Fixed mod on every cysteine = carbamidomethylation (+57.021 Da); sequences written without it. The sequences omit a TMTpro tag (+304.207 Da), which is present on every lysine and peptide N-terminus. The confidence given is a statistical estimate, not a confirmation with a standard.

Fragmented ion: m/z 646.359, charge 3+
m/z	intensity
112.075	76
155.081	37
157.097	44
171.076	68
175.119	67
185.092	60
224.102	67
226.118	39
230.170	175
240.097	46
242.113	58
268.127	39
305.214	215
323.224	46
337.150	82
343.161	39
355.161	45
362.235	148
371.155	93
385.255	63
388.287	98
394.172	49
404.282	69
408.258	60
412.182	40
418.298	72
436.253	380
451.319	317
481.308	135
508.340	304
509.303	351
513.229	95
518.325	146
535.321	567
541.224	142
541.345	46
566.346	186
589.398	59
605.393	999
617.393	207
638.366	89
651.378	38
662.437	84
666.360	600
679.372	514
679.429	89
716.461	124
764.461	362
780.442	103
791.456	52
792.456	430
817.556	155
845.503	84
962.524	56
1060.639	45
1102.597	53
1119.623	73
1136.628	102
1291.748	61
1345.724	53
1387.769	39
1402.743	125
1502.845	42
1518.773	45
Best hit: GFP[Oxidation]GLP[Oxidation]GPSGEPGK (confidence 0.75)
Measured neutral mass: 1936.055 Da
Peak annotations: 451.32: y1; 508.34: y2; 605.39: y3; 791.46: y5; 362.24: b1; 509.30: b2; 679.37: b4; 792.46: b5; 962.52: b7; 481.31: a2; 651.38: a4; 764.46: a5; 224.10: internal GPS-H2O; 242.11: internal GPS; 268.13: internal P[Oxidation]GP; 355.16: internal P[Oxidation]GPS; 371.16: internal PSGE; 412.18: internal P[Oxidation]GPSG; 541.22: internal P[Oxidation]GPSGE; 305.21: cleaved tag

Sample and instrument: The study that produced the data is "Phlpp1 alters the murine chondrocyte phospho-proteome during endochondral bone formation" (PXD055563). Source species: Mus musculus. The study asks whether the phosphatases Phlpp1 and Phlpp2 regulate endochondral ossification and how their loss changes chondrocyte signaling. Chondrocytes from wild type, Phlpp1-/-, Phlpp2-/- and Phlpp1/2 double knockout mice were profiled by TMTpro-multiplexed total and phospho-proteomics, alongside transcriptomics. Sample details: material: chondrocytes; extract: total protein (unenriched); fraction: 10. The proteins were cleaved with trypsin. Tandem mass spectra were obtained on Orbitrap Fusion Lumos.